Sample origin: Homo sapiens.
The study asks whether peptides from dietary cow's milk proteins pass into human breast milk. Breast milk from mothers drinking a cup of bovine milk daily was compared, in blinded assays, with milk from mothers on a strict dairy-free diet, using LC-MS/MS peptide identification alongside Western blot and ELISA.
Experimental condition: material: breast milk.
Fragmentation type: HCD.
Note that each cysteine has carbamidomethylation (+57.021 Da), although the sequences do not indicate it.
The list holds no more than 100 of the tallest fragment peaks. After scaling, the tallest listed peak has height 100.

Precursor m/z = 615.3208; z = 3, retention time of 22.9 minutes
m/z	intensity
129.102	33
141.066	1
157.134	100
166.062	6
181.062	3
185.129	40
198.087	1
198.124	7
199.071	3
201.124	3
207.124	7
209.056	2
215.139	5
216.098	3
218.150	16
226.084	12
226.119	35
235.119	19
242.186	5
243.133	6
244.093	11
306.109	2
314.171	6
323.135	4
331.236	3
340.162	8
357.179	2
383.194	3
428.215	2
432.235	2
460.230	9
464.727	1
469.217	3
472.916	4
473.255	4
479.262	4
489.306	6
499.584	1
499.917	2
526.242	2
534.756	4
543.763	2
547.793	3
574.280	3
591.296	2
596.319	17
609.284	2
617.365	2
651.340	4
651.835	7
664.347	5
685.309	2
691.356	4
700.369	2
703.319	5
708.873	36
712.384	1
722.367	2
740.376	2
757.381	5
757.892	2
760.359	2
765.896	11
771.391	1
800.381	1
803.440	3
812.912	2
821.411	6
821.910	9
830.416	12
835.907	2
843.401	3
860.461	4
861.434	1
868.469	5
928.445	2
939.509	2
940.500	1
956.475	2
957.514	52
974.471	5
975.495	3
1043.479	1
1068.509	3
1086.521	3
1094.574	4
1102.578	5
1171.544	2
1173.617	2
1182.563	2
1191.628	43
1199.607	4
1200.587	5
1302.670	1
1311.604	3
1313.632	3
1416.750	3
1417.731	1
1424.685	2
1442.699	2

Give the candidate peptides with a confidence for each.
* ALENPQPHPGWQGTLKA - confident, 99%

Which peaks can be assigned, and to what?
157.134 a_2+, 185.129 b_2+, 198.124 internal-PQ-CO, 201.124 y_2-NH3+, 207.124 internal-PH-CO, 215.139 internal-TL, 216.098 internal-EN-CO, 218.150 y_2+, 226.084 internal-EN-H2O, 226.119 internal-PQ, 235.119 internal-PH, 242.186 internal-LK, 243.133 internal-LE, 244.093 internal-EN, 314.171 b_3+, 331.236 y_3+, 340.162 internal-NPQ, 357.179 internal-LEN, 428.215 b_4+, 460.230 internal-PQPH, 469.217 internal-PGWQ, 479.262 y_9++, 489.306 y_5+, 526.242 internal-PGWQG, 547.793 y_10++, 596.319 y_11++, 617.365 y_6+, 651.340 y_12-H2O++, 651.835 y_12-NH3++, 708.873 y_13++, 757.381 y_14-NH3++, 765.896 y_14++, 803.440 y_7+, 821.411 y_15-H2O++, 821.910 y_15-NH3++, 830.416 y_15++, 860.461 y_8+, 939.509 y_9-H2O+, 957.514 y_9+, 1094.574 y_10+, 1173.617 y_11-H2O+, 1191.628 y_11+, 1302.670 y_12-NH3+, 1416.750 y_13+

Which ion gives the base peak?
The peak at m/z 157.134 belongs to a_2+, i.e. the first 2 residues (AL), charge 1+, minus CO.

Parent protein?
Bile salt-activated lipase (CEL, P19835), residues 61 to 77.

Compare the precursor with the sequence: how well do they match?
With a calculated m/z of 615.3198, the error comes to +1.6 ppm.

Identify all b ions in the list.
b2, b3 and b4.